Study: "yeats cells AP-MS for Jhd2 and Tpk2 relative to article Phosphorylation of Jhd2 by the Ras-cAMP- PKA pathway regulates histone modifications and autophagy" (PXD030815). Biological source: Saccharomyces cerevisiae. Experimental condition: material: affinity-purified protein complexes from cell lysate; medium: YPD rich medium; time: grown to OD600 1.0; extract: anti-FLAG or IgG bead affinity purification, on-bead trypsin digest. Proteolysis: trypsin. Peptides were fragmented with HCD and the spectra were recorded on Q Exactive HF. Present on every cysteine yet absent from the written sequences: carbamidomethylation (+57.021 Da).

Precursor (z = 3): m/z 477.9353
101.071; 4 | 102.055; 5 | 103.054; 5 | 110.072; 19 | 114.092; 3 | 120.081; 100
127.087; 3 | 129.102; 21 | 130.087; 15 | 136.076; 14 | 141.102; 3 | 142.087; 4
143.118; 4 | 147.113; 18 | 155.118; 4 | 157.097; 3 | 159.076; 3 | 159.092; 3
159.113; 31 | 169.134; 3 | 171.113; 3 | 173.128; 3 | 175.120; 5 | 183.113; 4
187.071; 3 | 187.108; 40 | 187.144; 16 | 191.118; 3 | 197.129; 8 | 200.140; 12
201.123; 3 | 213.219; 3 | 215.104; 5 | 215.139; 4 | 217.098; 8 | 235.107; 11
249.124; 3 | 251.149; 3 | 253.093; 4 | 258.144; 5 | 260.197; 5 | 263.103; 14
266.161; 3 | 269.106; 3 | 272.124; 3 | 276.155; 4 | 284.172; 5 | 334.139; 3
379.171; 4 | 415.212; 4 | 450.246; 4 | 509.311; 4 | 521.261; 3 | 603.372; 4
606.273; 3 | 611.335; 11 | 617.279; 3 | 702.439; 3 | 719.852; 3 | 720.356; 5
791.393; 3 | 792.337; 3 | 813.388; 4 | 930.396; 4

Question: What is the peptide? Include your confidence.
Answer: NIHDHLVETIIK
How sure: very strong, 99%

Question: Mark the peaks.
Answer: y1 (147.113); y2 (260.197); y3^2+ (187.144); y5 (603.372); y6 (702.439); b5 (617.279); y1-H2O (129.102); y1-NH3 (130.087); b9-H2O^2+ (521.261); a2 (200.140); imm E (102.055); imm H (110.072)

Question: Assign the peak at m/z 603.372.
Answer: Peak at m/z 603.372, assigned y5: the last 5 residues (ETIIK), charge 1+.

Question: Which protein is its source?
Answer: Pentafunctional AROM polypeptide (ARO1, P08566), residues 20 to 31.